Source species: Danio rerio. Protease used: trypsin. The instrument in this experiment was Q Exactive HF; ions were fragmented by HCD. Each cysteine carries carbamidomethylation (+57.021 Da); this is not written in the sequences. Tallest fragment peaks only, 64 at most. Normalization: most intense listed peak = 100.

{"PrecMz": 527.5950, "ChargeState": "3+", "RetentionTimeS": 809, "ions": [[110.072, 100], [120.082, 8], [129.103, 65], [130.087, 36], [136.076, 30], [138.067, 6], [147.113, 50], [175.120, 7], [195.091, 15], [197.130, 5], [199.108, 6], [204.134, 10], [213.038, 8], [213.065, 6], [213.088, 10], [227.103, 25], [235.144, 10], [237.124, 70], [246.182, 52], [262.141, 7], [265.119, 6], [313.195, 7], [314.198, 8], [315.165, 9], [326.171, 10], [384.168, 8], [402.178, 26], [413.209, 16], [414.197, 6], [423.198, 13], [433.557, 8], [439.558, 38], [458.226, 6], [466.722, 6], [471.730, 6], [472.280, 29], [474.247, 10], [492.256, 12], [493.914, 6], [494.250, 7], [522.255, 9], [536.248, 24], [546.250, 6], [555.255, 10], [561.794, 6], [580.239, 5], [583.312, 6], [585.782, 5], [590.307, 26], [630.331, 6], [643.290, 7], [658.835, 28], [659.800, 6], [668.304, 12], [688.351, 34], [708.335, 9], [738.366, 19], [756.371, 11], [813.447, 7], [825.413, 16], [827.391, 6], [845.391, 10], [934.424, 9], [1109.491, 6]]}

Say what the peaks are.
  110.072 imm H
  237.124 a2
  129.103 y1-H2O
  246.182 y2
  147.113 y1
  439.558 y12(3+)
  130.087 y1-NH3
  688.351 y6
  136.076 imm Y
  472.280 y4
  658.835 y12(2+)
  590.307 y11(2+)
  402.178 b3
  227.103 internal EP
  738.366 b7-H2O
  413.209 y7(2+)
  825.413 y7
  668.304 b12(2+)
  756.371 b7
  326.171 internal PEV
  555.255 b10(2+)
  384.168 b3-H2O
  494.250 y13(3+) 13C
  643.290 b6
  199.108 internal EP-CO
  546.250 b10-H2O(2+)
  561.794 y10(2+)
  493.914 y13(3+)
  583.312 y5-H2O
  265.119 b2

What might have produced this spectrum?
TYHGPSIHSEPEVK, 99%